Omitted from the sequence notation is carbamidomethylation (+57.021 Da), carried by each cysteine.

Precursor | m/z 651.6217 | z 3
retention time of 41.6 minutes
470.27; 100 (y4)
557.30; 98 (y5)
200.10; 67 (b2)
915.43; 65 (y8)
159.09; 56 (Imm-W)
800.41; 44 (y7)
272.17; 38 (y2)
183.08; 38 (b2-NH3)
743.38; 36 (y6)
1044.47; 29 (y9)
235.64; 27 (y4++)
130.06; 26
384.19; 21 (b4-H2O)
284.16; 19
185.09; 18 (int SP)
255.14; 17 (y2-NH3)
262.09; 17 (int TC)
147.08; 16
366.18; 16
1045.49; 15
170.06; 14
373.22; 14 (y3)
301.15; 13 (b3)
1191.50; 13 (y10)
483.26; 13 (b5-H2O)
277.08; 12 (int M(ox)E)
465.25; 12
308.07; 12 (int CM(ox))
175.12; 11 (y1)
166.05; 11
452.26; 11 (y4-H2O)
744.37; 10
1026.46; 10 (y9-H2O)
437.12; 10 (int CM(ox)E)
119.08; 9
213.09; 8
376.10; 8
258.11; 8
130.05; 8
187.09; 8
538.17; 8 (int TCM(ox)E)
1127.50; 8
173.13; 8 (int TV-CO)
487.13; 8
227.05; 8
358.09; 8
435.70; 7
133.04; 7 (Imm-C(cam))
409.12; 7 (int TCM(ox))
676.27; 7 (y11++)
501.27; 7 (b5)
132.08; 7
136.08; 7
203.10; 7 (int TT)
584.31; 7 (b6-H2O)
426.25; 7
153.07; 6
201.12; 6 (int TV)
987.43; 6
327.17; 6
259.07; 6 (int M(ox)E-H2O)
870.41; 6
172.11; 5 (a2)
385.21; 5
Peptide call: AQTTVTCM(ox)EN(deam)GWSPTPR 0.99
Precursor error: +1.5 ppm; Intensity explained: 76%; Cleavages seen: 14 of 16; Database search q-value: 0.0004; Protein: Complement factor H (CFH, P08603); Position in protein: 425-441; Taxon: Homo sapiens; Measured neutral mass: 1951.843 Da

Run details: Sample from Homo sapiens. The sample: material: synovial fluid; clinical group: knee osteoarthritis. Protease used: trypsin. Instrument: Q Exactive HF-X; fragmentation: HCD.